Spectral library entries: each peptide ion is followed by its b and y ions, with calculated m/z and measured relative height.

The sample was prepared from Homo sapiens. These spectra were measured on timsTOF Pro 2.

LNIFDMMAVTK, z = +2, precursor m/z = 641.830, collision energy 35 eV
<pre>
248.160/65% <y2>,
341.218/24% <b3>,
347.229/100% <y3>,
418.266/61% <y4>,
549.307/39% <y5>,
680.347/45% <y6>,
795.374/33% <y7>,
942.442/44% <y8>,
1055.526/7% <y9>,
1169.569/39% <y10>
</pre>

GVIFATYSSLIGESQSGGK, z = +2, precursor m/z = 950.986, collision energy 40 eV
<pre>
270.181/71% <b3>,
348.188/96% <y4>,
417.250/100% <b4>,
476.246/63% <y5>,
589.334/14% <b6>,
692.321/61% <y7>,
749.342/82% <y8>,
839.430/68% <b8>,
862.427/64% <y9>,
1062.543/58% <y11>,
1149.575/54% <y12>,
1152.630/75% <b11>,
1312.638/64% <y13>,
1413.686/14% <y14>
</pre>

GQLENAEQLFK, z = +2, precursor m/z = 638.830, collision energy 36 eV
<pre>
294.181/100% <y2>,
299.171/36% <b3>,
407.265/26% <y3>,
428.214/42% <b4>,
535.324/40% <y4>,
542.257/18% <b5>,
613.294/32% <b6>,
664.366/47% <y5>,
735.404/87% <y6>,
742.337/28% <b7>,
849.446/77% <y7>,
978.489/60% <y8>,
1091.573/53% <y9>
</pre>

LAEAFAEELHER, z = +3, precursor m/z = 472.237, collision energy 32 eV
<pre>
304.162/73% <y2>,
441.220/100% <y3>,
554.305/47% <y4>,
683.347/36% <y5>,
812.390/23% <y6>,
883.427/59% <y7>,
1030.495/49% <y8>
</pre>

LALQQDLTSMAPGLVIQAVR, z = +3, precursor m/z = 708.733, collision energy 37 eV
<pre>
293.687/22% <y5++>,
345.224/21% <y3>,
426.271/11% <b4>,
473.283/48% <y4>,
476.801/37% <y9++>,
512.319/31% <y10++>,
554.330/22% <b5>,
586.367/100% <y5>,
621.355/8% <y12++>,
669.357/46% <b6>,
685.436/14% <y6>,
782.441/32% <b7>,
798.520/25% <y7>,
855.541/84% <y8>,
883.488/14% <b8>,
952.594/70% <y9>,
970.520/11% <b9>,
970.535/27% <y18++>,
1023.631/42% <y10>,
1101.561/11% <b10>,
1172.598/23% <b11>
</pre>

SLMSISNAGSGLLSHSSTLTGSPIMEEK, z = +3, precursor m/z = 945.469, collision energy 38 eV
<pre>
201.123/69% <b2>,
276.155/54% <y2>,
332.164/49% <b3>,
419.196/80% <b4>,
619.312/82% <b6>,
690.340/25% <y13++>,
746.375/52% <y6>,
802.385/60% <y15++>,
804.392/44% <b8>,
833.407/48% <y7>,
890.429/81% <y8>,
948.445/24% <b10>,
987.496/45% <y19++>,
991.477/20% <y9>,
1016.007/52% <y20++>,
1051.525/52% <y21++>,
1104.561/57% <y10>,
1108.547/41% <y22++>,
1152.063/100% <y23++>,
1252.121/57% <y25++>,
1292.640/9% <y12>,
1317.641/56% <y26++>,
1318.667/38% <b14>,
1379.672/22% <y13>
</pre>

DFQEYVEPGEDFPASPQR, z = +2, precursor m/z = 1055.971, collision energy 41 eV
<pre>
303.178/100% <y2>,
400.230/82% <y3>,
520.204/97% <b4>,
655.352/22% <y6>,
683.267/61% <b5>,
782.336/61% <b6>,
802.421/82% <y7>,
911.378/29% <b7>,
1046.490/56% <y9>,
1200.564/86% <y11>,
1329.607/66% <y12>,
1428.675/85% <y13>
</pre>

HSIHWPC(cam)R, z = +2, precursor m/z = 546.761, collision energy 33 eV
<pre>
338.182/43% <b3>,
432.202/27% <y3>,
618.282/100% <y4>,
661.320/80% <b5>,
755.341/31% <y5>,
868.425/95% <y6>,
955.457/67% <y7>
</pre>

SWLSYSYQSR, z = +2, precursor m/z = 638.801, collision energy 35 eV
<pre>
274.119/98% <b2>,
387.203/100% <b3>,
553.273/41% <y4>,
637.298/17% <b5>,
640.305/79% <y5>,
803.368/45% <y6>,
890.400/43% <y7>,
1003.484/76% <y8>
</pre>

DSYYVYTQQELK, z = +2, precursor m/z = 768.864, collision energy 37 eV
<pre>
517.298/38% <y4>,
628.261/76% <b5>,
746.404/65% <y6>,
791.325/53% <b6>,
909.468/100% <y7>,
1008.536/54% <y8>
</pre>

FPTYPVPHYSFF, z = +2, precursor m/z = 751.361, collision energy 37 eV
<pre>
245.128/49% <b2>,
313.155/62% <y2>,
346.176/64% <b3>,
509.239/73% <b4>,
606.292/45% <b5>,
700.309/49% <y5>,
705.361/46% <b6>,
797.362/100% <y6>,
802.413/57% <b7>,
896.430/53% <y7>,
939.472/49% <b8>,
993.483/73% <y8>,
1102.536/32% <b9>,
1156.546/50% <y9>,
1189.568/33% <b10>,
1257.594/10% <y10>
</pre>

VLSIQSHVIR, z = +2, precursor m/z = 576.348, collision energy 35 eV
<pre>
213.160/32% <b2>,
288.203/21% <y2>,
300.192/17% <b3>,
387.271/37% <y3>,
524.330/62% <y4>,
611.362/91% <y5>,
628.366/7% <b6>,
739.421/91% <y6>,
765.425/24% <b7>,
852.505/49% <y7>,
864.494/25% <b8>,
939.537/100% <y8>,
977.578/23% <b9>,
1052.621/21% <y9>
</pre>

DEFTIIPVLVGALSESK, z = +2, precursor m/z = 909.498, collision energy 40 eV
<pre>
234.145/21% <y2>,
245.077/79% <b2>,
392.145/44% <b3>,
493.193/100% <b4>,
563.304/26% <y5>,
606.277/79% <b5>,
634.341/26% <y6>,
691.362/33% <y7>,
719.361/41% <b6>,
790.430/17% <y8>,
903.515/39% <y9>,
1099.636/39% <y11>,
1212.720/49% <y12>,
1325.804/13% <y13>,
1426.852/16% <y14>
</pre>